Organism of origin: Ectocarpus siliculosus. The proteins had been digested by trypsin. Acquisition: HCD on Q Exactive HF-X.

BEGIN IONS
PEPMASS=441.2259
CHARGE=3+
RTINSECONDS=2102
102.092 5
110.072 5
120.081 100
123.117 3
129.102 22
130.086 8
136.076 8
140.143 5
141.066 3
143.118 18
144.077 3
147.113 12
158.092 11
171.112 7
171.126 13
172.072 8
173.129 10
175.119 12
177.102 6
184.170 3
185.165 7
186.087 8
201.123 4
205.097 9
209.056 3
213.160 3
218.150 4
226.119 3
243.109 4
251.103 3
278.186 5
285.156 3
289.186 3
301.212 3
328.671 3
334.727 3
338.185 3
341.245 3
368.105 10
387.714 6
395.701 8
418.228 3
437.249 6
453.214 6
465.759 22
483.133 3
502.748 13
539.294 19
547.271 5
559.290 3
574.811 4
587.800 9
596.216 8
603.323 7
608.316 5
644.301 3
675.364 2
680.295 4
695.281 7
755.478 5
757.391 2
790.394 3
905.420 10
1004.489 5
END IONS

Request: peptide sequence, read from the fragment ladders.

The 3+ precursor ion, m/z 441.2259, has neutral mass 1320.656 Da.

y-ion series, C-terminus onward, starting at 19.018 (water plus a proton):
y1 147.113: +128.095 = K
y2 218.150: +71.037 = A
y3 289.186: +71.036 = A
y4 418.228: +129.042 = E
y5 547.271: +129.043 = E
y6 675.364: +128.093 = K
y7 790.394: +115.030 = D
y8 905.420: +115.026 = D
y9 1004.489: +99.069 = V
From: last y ion; to: whole peptide (MH+); difference: 317.17 = an unassigned stretch

The steps fix {317.17}VDDKEEAAK, where a mass stands for residues that they leave open.

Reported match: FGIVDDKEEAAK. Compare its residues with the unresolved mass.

FGI weighs 317.174, for the gap of 317.17.
Peptide mass: 1320.656 Da (calculated).

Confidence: 99%
Peaks accounted for: 147.113 (y1); 218.150 (y2); 289.186 (y3); 418.228 (y4); 547.271 (y5); 675.364 (y6); 338.185 (y6 2+); 790.394 (y7); 395.701 (y7 2+); 905.420 (y8); 453.214 (y8 2+); 1004.489 (y9); 502.748 (y9 2+); 559.290 (y10 2+); 587.800 (y11 2+); 205.097 (b2); 129.102 (y1-H2O); 130.086 (y1-NH3); 201.123 (y2-NH3); 757.391 (b7-H2O); 177.102 (a2); 143.118 (int. GI-CO); 171.112 (int. GI); 185.165 (int. IV-CO); 213.160 (int. IV); 120.081 (Imm-F)